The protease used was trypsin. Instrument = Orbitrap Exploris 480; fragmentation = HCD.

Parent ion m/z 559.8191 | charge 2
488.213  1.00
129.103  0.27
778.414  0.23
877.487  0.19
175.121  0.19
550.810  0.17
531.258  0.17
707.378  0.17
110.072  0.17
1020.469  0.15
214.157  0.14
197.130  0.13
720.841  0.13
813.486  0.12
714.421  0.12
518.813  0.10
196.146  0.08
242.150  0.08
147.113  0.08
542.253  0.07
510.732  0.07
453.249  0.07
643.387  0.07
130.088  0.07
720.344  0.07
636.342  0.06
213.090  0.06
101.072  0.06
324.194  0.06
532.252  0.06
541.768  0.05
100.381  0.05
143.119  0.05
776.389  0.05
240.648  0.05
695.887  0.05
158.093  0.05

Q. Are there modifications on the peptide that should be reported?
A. Yes, namely oxidation on M7.

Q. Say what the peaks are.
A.
147.113,y1 +K
636.342,y5
707.378,y6 +A
778.414,y7 +A
877.487,y8 +V
242.150,b2 +QL
129.103,y1-H2O
130.088,y1-NH3
714.421,y7-CH4SO
813.486,y8-CH4SO
324.194,b3-NH3
101.072,a1
214.157,a2
550.810,precursor-H2O 2+

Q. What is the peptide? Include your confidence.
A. QLVAAQM(+15.99)ITK - confident

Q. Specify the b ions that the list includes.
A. b2.

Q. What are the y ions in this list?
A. y1, y5, y6, y7 and y8.

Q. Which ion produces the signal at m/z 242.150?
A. m/z 242.150 = b2; the first 2 residues (QL), charge 1+.